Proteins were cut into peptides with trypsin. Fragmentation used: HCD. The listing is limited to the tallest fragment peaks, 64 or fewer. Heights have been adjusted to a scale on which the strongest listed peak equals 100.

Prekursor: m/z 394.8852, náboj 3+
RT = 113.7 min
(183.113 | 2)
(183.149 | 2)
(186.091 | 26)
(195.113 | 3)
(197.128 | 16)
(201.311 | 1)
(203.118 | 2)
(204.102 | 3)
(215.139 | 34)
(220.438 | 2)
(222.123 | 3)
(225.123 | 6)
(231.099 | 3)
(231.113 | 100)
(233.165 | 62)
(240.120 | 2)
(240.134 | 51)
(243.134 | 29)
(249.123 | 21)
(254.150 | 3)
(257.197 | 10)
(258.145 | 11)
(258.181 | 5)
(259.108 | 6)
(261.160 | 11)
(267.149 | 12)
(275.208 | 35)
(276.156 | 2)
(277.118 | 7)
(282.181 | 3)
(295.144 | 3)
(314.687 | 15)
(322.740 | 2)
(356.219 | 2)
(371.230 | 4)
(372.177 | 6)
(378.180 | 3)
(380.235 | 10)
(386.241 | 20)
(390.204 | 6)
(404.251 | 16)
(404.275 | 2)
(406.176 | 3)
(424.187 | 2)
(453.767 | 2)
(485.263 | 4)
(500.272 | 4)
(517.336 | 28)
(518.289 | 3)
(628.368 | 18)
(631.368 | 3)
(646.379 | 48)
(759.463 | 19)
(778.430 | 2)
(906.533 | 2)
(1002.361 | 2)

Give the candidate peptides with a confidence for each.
{"EFFLEIEKK": "99%"}

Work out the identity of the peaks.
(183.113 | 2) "?"
(183.149 | 2) "?"
(186.091 | 26) "?"
(195.113 | 3) "?"
(197.128 | 16) "?"
(201.311 | 1) "?"
(203.118 | 2) "?"
(204.102 | 3) "?"
(215.139 | 34) "?"
(220.438 | 2) "?"
(222.123 | 3) "?"
(225.123 | 6) "?"
(231.099 | 3) "?"
(231.113 | 100) "?"
(233.165 | 62) "?"
(240.120 | 2) "?"
(240.134 | 51) "?"
(243.134 | 29) "?"
(249.123 | 21) "a2"
(254.150 | 3) "?"
(257.197 | 10) "y2-H2O"
(258.145 | 11) "?"
(258.181 | 5) "y2-NH3"
(259.108 | 6) "b2-H2O"
(261.160 | 11) "?"
(267.149 | 12) "?"
(275.208 | 35) "y2"
(276.156 | 2) "?"
(277.118 | 7) "b2"
(282.181 | 3) "?"
(295.144 | 3) "?"
(314.687 | 15) "y5-H2O(2+)"
(322.740 | 2) "?"
(356.219 | 2) "int(LEI)"
(371.230 | 4) "y6-H2O(2+)"
(372.177 | 6) "int(EIE)"
(378.180 | 3) "?"
(380.235 | 10) "y6(2+)"
(386.241 | 20) "y3-H2O"
(390.204 | 6) "int(FLE)"
(404.251 | 16) "y3"
(404.275 | 2) "?"
(406.176 | 3) "b3-H2O"
(424.187 | 2) "b3"
(453.767 | 2) "y7(2+)"
(485.263 | 4) "int(LEIE)"
(500.272 | 4) "int(EIEK)"
(517.336 | 28) "y4"
(518.289 | 3) "?"
(628.368 | 18) "y5-H2O"
(631.368 | 3) "?"
(646.379 | 48) "y5"
(759.463 | 19) "y6"
(778.430 | 2) "?"
(906.533 | 2) "y7"
(1002.361 | 2) "?"